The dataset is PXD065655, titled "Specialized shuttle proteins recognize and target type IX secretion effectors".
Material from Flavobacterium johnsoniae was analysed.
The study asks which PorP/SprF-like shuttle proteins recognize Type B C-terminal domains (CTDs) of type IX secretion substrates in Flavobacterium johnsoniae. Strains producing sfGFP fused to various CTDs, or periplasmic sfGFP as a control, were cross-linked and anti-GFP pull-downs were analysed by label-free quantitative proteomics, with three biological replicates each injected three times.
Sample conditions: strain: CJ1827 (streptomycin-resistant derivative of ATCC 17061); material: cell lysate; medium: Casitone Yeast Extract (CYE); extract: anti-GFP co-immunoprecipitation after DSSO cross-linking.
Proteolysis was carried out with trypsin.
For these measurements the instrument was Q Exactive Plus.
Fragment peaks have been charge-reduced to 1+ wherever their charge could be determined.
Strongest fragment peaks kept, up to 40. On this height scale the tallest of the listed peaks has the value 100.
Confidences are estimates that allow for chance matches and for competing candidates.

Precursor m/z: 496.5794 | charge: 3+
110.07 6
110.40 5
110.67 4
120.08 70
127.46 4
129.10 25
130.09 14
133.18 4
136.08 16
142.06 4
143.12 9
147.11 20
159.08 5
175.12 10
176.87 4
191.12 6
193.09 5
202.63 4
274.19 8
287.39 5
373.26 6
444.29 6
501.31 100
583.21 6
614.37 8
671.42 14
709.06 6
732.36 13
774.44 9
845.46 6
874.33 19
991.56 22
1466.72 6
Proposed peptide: SDHQDFSGIGAVVR
How sure: secure, 99%
Modifications: none
Bond coverage: 8 of 13
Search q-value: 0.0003
Observed mass: 1486.716 Da
Fragment annotation:
* 501.31 = y5
* 120.08 = F immonium
* 874.33 = b8
* 671.42 = y7
* 175.12 = y1
* 274.19 = y2
* 110.07 = H immonium
* 444.29 = y4
* 373.26 = y3
* 583.21 = b5